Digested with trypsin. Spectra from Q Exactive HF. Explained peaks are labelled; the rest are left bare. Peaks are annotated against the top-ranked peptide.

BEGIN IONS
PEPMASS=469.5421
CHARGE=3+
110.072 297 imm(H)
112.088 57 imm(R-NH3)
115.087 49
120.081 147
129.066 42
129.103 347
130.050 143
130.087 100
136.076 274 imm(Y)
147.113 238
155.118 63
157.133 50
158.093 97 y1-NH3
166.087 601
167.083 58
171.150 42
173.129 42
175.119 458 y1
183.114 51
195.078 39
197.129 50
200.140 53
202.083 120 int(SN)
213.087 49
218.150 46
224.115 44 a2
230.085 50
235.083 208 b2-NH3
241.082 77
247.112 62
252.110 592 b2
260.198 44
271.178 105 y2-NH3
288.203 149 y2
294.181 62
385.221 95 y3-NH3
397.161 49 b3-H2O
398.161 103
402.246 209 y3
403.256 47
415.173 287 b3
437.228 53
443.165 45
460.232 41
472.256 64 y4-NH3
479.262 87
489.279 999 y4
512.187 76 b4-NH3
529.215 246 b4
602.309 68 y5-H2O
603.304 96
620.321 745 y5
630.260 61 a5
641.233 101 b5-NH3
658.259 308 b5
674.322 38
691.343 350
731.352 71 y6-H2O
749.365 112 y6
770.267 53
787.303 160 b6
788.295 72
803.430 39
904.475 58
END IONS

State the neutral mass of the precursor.
1405.604 Da. Working: subtract the proton mass 1.00728 from the m/z, then multiply by 3.

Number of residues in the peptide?
It has 11 residues.

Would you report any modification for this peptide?
No, none.

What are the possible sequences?
NHYNEEMSNLR
Certainty: secure
Runners-up: none in contention

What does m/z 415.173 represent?
The peak at m/z 415.173 is b3: the first 3 residues (NHY), charge 1+.